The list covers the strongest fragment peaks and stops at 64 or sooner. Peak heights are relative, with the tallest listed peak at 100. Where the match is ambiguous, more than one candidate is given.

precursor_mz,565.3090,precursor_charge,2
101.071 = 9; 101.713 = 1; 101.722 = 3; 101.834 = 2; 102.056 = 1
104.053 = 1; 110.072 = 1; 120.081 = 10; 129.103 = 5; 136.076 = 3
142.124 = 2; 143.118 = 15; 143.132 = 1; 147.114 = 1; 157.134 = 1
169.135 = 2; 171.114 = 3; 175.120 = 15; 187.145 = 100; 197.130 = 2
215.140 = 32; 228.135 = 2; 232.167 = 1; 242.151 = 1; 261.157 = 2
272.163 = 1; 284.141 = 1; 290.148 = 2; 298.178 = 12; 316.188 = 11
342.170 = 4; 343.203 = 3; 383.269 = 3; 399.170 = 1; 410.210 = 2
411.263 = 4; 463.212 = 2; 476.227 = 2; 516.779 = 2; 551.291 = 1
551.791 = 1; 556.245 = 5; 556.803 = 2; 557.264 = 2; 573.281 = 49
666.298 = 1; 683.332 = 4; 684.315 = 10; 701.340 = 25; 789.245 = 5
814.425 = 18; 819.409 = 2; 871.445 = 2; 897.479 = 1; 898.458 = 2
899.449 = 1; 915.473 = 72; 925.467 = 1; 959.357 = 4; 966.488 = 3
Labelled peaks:
- y1 +R, 175.120
- y2 +D, 290.148
- y3 +W, 476.227
- y4 +P, 573.281
- y5 +Q, 701.340
- y6 +I, 814.425
- y7 +T, 915.473
- b2 +TI, 215.140
- b3 +T, 316.188
- y5-H2O, 683.332
- y5-NH3, 684.315
- y5-H2O++, 342.170
- b2-H2O, 197.130
- b3-H2O, 298.178
- b4-H2O, 411.263
- a2, 187.145
- int IQ, 242.151
- int PW, 284.141
- int PWD, 399.170
- imm Q, 101.071
Best match: TITIQPWDR (prob. 0.99)
Elemental formula: C51H80N14O15
Bonds covered: 7 of 8
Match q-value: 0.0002
From protein: Ribosome-recycling factor (frr, A0A4P6HIY7)
Residues: 63-71
Measured neutral mass: 1128.603 Da

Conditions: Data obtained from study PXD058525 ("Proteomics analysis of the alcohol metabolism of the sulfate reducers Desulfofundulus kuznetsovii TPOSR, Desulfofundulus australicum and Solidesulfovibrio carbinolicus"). Sample details: material: cells; genotype: wild type; treatment: electron donor: methanol; dose: 20 mM; medium: sulfate basal medium with cobalt and vitamin B12; time: mid-exponential phase. Proteolysis was carried out with trypsin. The fragmentation method was HCD, and the measurements were made on Orbitrap Exploris 480.